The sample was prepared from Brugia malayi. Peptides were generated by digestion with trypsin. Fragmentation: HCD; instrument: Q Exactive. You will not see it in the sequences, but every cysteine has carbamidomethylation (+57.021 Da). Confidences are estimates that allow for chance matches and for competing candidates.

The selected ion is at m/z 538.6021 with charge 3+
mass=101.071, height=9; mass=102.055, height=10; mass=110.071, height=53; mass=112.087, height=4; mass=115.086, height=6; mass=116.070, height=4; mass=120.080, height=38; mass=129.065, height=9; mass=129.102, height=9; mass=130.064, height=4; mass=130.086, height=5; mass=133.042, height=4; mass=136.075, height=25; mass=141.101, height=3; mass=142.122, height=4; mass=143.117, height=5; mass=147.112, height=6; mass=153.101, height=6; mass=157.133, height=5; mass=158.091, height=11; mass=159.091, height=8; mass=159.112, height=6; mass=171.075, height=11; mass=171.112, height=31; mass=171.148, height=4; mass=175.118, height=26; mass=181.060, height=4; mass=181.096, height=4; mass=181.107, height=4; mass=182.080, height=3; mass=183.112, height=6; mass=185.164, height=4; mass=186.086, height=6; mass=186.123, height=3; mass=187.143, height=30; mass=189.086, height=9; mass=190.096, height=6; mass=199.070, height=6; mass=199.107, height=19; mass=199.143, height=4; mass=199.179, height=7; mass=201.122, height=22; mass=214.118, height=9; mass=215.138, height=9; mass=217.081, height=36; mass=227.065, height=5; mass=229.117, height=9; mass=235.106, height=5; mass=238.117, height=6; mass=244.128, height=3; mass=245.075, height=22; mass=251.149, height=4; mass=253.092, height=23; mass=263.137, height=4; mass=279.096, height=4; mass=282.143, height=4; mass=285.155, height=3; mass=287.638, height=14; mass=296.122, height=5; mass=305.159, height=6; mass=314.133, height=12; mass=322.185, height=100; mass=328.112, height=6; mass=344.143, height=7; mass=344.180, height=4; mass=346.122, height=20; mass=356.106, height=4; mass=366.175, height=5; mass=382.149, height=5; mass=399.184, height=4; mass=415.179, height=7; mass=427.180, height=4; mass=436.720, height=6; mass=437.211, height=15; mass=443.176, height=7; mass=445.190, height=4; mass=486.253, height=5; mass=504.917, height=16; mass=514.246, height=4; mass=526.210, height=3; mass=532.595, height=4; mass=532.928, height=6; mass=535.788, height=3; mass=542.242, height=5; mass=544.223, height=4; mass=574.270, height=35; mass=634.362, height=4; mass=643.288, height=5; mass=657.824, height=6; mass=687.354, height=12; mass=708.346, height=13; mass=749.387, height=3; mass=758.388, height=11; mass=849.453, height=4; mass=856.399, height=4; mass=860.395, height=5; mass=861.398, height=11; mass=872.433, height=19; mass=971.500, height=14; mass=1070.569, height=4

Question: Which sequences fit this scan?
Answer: TPTDEVVNAIHDFR 0.99

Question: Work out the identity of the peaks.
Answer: 102.055 -> immonium E, 110.071 -> immonium H, 112.087 -> immonium R-NH3, 120.080 -> immonium F, 158.091 -> y1-NH3, 171.112 -> a2, 171.148 -> internal-VV-CO, 175.118 -> y1, 181.096 -> b2-H2O, 186.086 -> internal-NA, 186.123 -> internal-VN-CO, 189.086 -> internal-TD-CO, 199.070 -> internal-TD-H2O, 199.107 -> b2, 199.143 -> internal-VV, 201.122 -> internal-EV-CO, 214.118 -> internal-VN, 217.081 -> internal-TD, 227.065 -> internal-DE-H2O, 229.117 -> internal-EV, 245.075 -> internal-DE, 251.149 -> internal-IH, 253.092 -> internal-HD, 282.143 -> b3-H2O, 285.155 -> internal-VNA, 287.638 -> y4++, 296.122 -> internal-PTD-H2O, 305.159 -> y2-NH3, 314.133 -> internal-PTD, 322.185 -> y2, 328.112 -> internal-TDE-H2O, 344.143 -> internal-DEV, 344.180 -> y5++, 346.122 -> internal-TDE, 366.175 -> internal-IHD, 415.179 -> b4, 436.720 -> y7++, 437.211 -> y3, 443.176 -> internal-PTDE, 445.190 -> internal-TDEV, 486.253 -> y8++, 504.917 -> y13+++, 526.210 -> b5-H2O, 532.595 -> parent-H2O+++, 532.928 -> parent-NH3+++, 535.788 -> y9++, 542.242 -> internal-PTDEV, 544.223 -> b5, 574.270 -> y4, 643.288 -> b6, 657.824 -> y11++, 687.354 -> y5, 708.346 -> y12++, 758.388 -> y6, 856.399 -> b8, 872.433 -> y7, 971.500 -> y8, 1070.569 -> y9